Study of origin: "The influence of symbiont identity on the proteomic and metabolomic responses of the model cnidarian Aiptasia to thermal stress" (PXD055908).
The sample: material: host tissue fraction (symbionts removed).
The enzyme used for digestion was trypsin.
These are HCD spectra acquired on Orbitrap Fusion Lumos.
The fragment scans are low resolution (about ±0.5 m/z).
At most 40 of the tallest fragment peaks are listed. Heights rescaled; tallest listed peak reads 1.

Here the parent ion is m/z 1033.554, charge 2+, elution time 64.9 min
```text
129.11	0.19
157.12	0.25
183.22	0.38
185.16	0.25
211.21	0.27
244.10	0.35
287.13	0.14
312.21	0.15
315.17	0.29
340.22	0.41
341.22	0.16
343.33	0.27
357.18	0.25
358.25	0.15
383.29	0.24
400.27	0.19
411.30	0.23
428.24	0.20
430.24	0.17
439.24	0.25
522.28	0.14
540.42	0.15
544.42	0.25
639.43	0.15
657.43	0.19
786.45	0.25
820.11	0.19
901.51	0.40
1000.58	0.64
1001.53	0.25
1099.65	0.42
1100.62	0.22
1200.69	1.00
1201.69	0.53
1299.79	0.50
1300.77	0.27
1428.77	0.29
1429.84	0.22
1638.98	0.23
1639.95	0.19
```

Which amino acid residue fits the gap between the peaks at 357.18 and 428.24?
The gap is 71.06, which matches alanine (A), residue mass 71.04.

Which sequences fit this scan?
  LAGDAPLEVTVVDELNSPVK (prob. 0.99)

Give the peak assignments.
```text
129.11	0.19 y_1-18
157.12	0.25 a_2
183.22	0.38 ?
185.16	0.25 b_2
211.21	0.27 ?
244.10	0.35 ?
287.13	0.14 ?
312.21	0.15 ?
315.17	0.29 ?
340.22	0.41 ?
341.22	0.16 ?
343.33	0.27 y_3
357.18	0.25 b_4
358.25	0.15 ?
383.29	0.24 ?
400.27	0.19 a_5
411.30	0.23 ?
428.24	0.20 b_5
430.24	0.17 y_4
439.24	0.25 ?
522.28	0.14 ?
540.42	0.15 ?
544.42	0.25 y_5
639.43	0.15 y_6-18
657.43	0.19 y_6
786.45	0.25 y_7
820.11	0.19 y_15(2+)
901.51	0.40 y_8
1000.58	0.64 y_9
1001.53	0.25 y_9 M+1
1099.65	0.42 y_10
1100.62	0.22 y_10 M+1
1200.69	1.00 y_11
1201.69	0.53 y_11 M+1
1299.79	0.50 y_12
1300.77	0.27 y_12 M+1
1428.77	0.29 y_13
1429.84	0.22 y_13 M+1
1638.98	0.23 y_15
1639.95	0.19 y_15 M+1
```

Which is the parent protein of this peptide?
Calponin-homology (CH) domain-containing protein (A0A913WYH0), residues 1178 to 1197 (other genes whose proteins hold it: 1).

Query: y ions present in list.
y3, y4, y5, y6, y7, y8, y9, y10, y11, y12, y13 and y15.

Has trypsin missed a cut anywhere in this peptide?
None were missed.

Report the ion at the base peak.
The signal at m/z 1200.69 corresponds to y_11, namely the last 11 residues (TVVDELNSPVK), charge 1+.